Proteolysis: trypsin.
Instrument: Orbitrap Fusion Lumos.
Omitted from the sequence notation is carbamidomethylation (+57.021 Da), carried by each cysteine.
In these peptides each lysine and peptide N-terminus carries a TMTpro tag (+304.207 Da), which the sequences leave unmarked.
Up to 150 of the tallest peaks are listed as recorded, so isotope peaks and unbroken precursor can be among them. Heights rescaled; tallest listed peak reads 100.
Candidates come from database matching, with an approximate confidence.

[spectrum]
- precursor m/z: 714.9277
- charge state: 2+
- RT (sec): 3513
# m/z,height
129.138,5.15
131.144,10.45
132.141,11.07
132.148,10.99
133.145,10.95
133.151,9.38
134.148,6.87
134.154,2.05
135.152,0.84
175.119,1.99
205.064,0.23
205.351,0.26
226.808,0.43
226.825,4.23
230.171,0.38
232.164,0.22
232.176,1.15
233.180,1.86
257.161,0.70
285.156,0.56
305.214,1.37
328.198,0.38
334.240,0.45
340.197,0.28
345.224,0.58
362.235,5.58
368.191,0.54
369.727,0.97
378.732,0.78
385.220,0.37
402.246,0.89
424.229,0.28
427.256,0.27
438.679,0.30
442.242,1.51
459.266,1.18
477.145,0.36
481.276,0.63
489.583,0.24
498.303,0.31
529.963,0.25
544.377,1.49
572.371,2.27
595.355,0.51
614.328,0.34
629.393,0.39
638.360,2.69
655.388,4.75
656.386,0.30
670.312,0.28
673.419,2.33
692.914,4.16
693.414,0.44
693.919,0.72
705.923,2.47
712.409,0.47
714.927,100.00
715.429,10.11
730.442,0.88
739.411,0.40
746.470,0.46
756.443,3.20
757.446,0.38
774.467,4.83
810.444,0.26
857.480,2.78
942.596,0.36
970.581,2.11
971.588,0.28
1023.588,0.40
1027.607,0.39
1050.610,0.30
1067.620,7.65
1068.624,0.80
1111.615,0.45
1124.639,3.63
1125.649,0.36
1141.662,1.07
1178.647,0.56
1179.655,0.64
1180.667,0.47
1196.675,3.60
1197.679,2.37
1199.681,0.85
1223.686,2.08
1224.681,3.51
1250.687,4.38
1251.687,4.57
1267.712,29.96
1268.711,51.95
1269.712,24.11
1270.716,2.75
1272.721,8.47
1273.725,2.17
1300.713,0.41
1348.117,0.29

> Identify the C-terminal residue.
Residue: arginine (R).

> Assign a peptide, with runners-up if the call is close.
1) GPLTTPVGGGIR (0.99)

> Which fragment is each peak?
129.138 (tag reporter) | 131.144 (tag reporter) | 132.141 (tag reporter) | 132.148 (tag reporter) | 133.145 (tag reporter) | 133.151 (tag reporter) | 134.148 (tag reporter) | 134.154 (tag reporter) | 135.152 (tag reporter) | 175.119 (y1) | 285.156 (internal GGGI) | 305.214 (intact tag) | 328.198 (y7 2+) | 334.240 (a1) | 345.224 (y3) | 362.235 (b1) | 368.191 (internal PVGGG) | 385.220 (y4-NH3) | 402.246 (y4) | 442.242 (y5-NH3) | 459.266 (y5) | 481.276 (internal PVGGGI) | 544.377 (a3) | 572.371 (b3) | 638.360 (y7-NH3) | 655.388 (y7) | 656.386 (y7 13C) | 673.419 (b4) | 705.923 (p-H2O 2+) | 714.927 (p 2+) | 715.429 (p 2+ 13C) | 739.411 (y8-NH3) | 746.470 (a5) | 774.467 (b5) | 857.480 (y9) | 942.596 (a7) | 970.581 (b7) | 971.588 (b7 13C) | 1027.607 (b8) | 1067.620 (y11) | 1068.624 (y11 13C) | 1141.662 (b10)